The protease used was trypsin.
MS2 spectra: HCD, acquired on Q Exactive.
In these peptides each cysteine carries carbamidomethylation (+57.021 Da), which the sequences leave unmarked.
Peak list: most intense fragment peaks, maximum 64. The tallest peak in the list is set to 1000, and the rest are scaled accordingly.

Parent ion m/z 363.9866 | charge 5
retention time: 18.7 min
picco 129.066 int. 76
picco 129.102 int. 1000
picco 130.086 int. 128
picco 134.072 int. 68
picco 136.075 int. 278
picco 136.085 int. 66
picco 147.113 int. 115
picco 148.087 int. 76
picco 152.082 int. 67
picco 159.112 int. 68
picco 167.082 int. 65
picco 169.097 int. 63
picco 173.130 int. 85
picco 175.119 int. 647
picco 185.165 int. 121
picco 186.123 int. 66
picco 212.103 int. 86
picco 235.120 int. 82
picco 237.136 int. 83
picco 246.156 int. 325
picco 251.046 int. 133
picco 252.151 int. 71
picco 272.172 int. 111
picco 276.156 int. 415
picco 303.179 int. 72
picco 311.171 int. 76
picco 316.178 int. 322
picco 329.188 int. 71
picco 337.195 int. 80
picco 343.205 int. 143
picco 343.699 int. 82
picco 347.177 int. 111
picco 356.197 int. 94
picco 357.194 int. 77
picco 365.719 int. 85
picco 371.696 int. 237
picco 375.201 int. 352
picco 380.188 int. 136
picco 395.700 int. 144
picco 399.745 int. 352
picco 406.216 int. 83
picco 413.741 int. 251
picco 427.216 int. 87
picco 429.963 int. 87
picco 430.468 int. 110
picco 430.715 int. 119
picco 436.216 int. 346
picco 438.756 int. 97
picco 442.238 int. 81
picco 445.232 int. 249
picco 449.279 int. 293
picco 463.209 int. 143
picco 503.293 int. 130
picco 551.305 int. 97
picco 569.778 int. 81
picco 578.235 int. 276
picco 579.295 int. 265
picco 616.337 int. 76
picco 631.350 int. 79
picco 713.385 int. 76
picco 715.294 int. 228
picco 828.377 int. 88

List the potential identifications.
VLRDGHPNVLHDCQR (almost certain, 99%)

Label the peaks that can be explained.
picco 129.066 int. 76 unknown
picco 129.102 int. 1000 unknown
picco 130.086 int. 128 unknown
picco 134.072 int. 68 unknown
picco 136.075 int. 278 unknown
picco 136.085 int. 66 unknown
picco 147.113 int. 115 unknown
picco 148.087 int. 76 unknown
picco 152.082 int. 67 unknown
picco 159.112 int. 68 unknown
picco 167.082 int. 65 unknown
picco 169.097 int. 63 unknown
picco 173.130 int. 85 unknown
picco 175.119 int. 647 y1
picco 185.165 int. 121 a2
picco 186.123 int. 66 unknown
picco 212.103 int. 86 unknown
picco 235.120 int. 82 unknown
picco 237.136 int. 83 unknown
picco 246.156 int. 325 unknown
picco 251.046 int. 133 unknown
picco 252.151 int. 71 unknown
picco 272.172 int. 111 unknown
picco 276.156 int. 415 unknown
picco 303.179 int. 72 y2
picco 311.171 int. 76 internal-PNV
picco 316.178 int. 322 unknown
picco 329.188 int. 71 unknown
picco 337.195 int. 80 unknown
picco 343.205 int. 143 unknown
picco 343.699 int. 82 unknown
picco 347.177 int. 111 unknown
picco 356.197 int. 94 unknown
picco 357.194 int. 77 unknown
picco 365.719 int. 85 unknown
picco 371.696 int. 237 unknown
picco 375.201 int. 352 unknown
picco 380.188 int. 136 y9^3
picco 395.700 int. 144 unknown
picco 399.745 int. 352 unknown
picco 406.216 int. 83 unknown
picco 413.741 int. 251 unknown
picco 427.216 int. 87 unknown
picco 429.963 int. 87 unknown
picco 430.468 int. 110 unknown
picco 430.715 int. 119 unknown
picco 436.216 int. 346 unknown
picco 438.756 int. 97 unknown
picco 442.238 int. 81 internal-LRDG
picco 445.232 int. 249 b8^2
picco 449.279 int. 293 unknown
picco 463.209 int. 143 y3
picco 503.293 int. 130 unknown
picco 551.305 int. 97 b10^2
picco 569.778 int. 81 y9^2
picco 578.235 int. 276 y4
picco 579.295 int. 265 unknown
picco 616.337 int. 76 unknown
picco 631.350 int. 79 unknown
picco 713.385 int. 76 unknown
picco 715.294 int. 228 y5
picco 828.377 int. 88 y6